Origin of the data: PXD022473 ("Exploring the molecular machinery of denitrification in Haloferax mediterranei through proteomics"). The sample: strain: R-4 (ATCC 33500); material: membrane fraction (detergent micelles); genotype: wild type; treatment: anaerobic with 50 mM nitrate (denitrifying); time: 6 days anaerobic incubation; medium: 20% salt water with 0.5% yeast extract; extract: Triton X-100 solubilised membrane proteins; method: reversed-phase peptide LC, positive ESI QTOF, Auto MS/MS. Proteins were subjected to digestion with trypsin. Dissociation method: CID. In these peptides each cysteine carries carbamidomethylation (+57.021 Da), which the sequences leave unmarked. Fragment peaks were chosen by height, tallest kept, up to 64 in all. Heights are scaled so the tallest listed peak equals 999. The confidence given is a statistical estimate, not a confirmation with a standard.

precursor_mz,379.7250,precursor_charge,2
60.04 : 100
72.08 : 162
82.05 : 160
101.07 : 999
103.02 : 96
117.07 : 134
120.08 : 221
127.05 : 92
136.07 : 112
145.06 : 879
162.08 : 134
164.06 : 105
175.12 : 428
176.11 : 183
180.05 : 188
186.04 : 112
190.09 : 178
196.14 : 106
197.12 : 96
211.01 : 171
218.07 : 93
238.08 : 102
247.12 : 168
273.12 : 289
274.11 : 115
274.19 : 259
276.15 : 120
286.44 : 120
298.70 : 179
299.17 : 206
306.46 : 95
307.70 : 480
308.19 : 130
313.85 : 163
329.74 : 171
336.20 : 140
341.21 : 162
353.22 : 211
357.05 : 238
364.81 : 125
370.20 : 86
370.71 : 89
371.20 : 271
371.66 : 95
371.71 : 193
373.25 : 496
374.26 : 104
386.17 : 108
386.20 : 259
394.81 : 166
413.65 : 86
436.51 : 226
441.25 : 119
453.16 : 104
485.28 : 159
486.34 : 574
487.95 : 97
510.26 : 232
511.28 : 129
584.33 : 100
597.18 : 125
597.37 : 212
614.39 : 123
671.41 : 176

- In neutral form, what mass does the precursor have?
  757.435 Da, the result of (m/z minus 1.00728) times 2.

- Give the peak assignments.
  175.12 -> y_1 +R, 274.19 -> y_2 +V, 373.25 -> y_3 +V, 486.34 -> y_4 +L, 614.39 -> y_5 +Q, 307.70 -> y_5^2, 145.06 -> b_2 +SG, 273.12 -> b_3 +Q, 386.20 -> b_4 +L, 485.28 -> b_5 +V, 597.37 -> y_5-17, 127.05 -> b_2-18, 117.07 -> a_2, 299.17 -> internal-GQL, 60.04 -> Imm-S, 72.08 -> Imm-V

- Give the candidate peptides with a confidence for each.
  SGQLVVR
Reliability: highly likely

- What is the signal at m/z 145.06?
  The ion observed at m/z 145.06 is b_2. It represents the first 2 residues (SG), charge 1+.